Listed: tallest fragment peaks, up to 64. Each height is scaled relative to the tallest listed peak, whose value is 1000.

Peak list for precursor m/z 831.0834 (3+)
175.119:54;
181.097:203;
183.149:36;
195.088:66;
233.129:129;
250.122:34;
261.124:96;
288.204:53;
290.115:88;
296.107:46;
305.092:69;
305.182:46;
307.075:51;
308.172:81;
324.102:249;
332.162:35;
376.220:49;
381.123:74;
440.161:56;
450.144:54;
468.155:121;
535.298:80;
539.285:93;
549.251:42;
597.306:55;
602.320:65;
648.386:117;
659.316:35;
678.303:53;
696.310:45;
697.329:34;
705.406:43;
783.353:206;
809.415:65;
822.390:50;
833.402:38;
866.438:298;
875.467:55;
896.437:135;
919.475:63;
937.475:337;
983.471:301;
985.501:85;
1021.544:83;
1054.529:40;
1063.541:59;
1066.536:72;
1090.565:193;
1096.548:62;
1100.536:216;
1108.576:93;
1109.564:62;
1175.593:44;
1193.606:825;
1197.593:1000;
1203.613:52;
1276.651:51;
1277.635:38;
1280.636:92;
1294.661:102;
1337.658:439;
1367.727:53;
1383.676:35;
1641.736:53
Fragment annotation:
376.220,y4
539.285,y5
809.415,y8
866.438,y9
937.475,y10
1100.536,y11
1197.593,y12
1383.676,y13
195.088,b2
308.172,b3
535.298,b5
648.386,b6
705.406,b7
1021.544,b11
1108.576,b12
1294.661,b13
919.475,y10-H2O
875.467,b9-H2O
1090.565,b12-H2O
1276.651,b13-H2O
1277.635,b13-NH3
833.402,b17-NH3^2
233.129,PY-CO internal
261.124,PY internal
332.162,PYA internal
Peptide call: GHIINIGSTAGSWPYAGGNVYGATK (98%)
PTMs: none; Molecular formula: C112H167N31O34; Precursor error: -0.3 ppm; Share of listed intensity explained: 45%; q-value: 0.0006; Order not shown by the fragments: G1-H2, I4-N5, S8-G11, G18-V20, G22-K25

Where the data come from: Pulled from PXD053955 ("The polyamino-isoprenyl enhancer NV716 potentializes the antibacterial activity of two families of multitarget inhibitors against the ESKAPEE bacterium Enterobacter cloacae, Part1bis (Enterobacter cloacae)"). Organism(s): Enterobacter cloacae. Conditions of this sample: strain: ATCC 23355; material: cell lysate; extract: streptavidin enrichment of click-labelled proteins. Peptides were generated by digestion with trypsin. MS/MS acquired on Q Exactive Plus. The software merged each recognised isotope cluster into one peak at charge 1.